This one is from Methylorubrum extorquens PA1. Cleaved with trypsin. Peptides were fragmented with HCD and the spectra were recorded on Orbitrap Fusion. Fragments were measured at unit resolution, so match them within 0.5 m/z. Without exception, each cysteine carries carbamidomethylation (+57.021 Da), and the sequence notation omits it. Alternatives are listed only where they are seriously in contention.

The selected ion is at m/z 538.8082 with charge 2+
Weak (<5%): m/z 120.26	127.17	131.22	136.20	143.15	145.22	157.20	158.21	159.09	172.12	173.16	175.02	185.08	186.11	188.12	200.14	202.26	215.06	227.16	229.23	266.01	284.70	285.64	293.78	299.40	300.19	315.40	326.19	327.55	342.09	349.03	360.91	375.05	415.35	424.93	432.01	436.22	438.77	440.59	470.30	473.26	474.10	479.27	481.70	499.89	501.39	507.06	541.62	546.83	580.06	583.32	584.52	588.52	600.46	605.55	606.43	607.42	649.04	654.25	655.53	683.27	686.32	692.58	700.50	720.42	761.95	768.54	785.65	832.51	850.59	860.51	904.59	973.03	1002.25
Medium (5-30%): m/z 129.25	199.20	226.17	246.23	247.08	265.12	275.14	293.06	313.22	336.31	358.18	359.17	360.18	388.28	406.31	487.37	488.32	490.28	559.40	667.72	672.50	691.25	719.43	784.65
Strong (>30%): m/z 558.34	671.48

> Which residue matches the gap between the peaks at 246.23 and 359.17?
The interval measures 112.94 and matches leucine or isoleucine (L/I), residue mass 113.08.

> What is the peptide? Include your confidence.
EYLIAQIAR
Posterior probability: 99%

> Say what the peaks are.
558.34 y5, 671.48 y6, 265.12 a2, 293.06 b2, 487.37 y4, 784.65 y7, 559.40 y5 isotope, 388.28 b3-18, 672.50 y6 isotope, 359.17 y3, 336.31 y6^2, 275.14 b2-18, 406.31 b3, 246.23 y2, 488.32 y4 isotope, 157.20 y1-18, 501.39 b4-18, 700.50 b6-18, 785.65 y7 isotope, 136.20 immonium Y, 229.23 y2-17